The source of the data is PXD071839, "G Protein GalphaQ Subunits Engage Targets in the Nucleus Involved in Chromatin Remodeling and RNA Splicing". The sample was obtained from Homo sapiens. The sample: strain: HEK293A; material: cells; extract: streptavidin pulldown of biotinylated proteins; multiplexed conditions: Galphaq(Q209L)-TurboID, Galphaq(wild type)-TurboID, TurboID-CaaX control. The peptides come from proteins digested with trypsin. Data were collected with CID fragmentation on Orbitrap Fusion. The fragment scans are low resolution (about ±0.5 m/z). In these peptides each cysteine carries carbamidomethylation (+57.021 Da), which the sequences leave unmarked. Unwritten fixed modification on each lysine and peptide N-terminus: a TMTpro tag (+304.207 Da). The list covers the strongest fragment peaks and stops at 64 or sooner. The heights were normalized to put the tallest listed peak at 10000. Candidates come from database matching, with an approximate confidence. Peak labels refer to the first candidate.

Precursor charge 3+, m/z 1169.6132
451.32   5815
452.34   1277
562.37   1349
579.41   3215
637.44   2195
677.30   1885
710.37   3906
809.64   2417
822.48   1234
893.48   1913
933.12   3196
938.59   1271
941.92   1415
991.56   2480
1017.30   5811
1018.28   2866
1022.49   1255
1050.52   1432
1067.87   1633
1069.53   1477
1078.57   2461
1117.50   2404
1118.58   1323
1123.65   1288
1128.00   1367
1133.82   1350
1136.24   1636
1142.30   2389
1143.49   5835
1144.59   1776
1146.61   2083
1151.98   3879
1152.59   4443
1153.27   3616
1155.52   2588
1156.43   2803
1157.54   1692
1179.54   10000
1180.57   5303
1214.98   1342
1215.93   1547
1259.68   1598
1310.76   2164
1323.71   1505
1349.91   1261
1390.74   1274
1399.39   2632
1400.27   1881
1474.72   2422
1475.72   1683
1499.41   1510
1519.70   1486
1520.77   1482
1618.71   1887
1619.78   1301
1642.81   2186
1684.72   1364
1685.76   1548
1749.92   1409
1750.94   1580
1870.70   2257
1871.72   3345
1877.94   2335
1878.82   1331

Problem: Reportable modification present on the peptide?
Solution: No modifications to list.

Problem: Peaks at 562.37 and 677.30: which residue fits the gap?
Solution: The spacing of 114.93 matches aspartate (D), whose residue mass is 115.03.

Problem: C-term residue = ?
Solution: K (lysine).

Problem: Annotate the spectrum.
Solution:
m/z 1179.54: b9
m/z 451.32: y1
m/z 1017.30: y17²⁺
m/z 1180.57: b9 13C
m/z 710.37: y3
m/z 579.41: y2
m/z 933.12: y15²⁺
m/z 1399.39: b26²⁺
m/z 991.56: b7
m/z 1078.57: b8
m/z 1474.72: b12
m/z 809.64: y4
m/z 1642.81: b14
m/z 1310.76: y9
m/z 677.30: b4
m/z 1475.72: b12 13C
m/z 1067.87: y18²⁺
m/z 1259.68: b10-NH3
m/z 1750.94: y14-H2O 13C
m/z 1069.53: y6
m/z 1050.52: a8
m/z 1749.92: y14-H2O
m/z 1128.00: b21²⁺
m/z 562.37: b3
m/z 452.34: y1 13C
m/z 938.59: y5
m/z 1349.91: b25²⁺

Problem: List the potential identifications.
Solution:
1. SVADGQESTPPTPAPTSGIVGALMEVMQK, probability 99%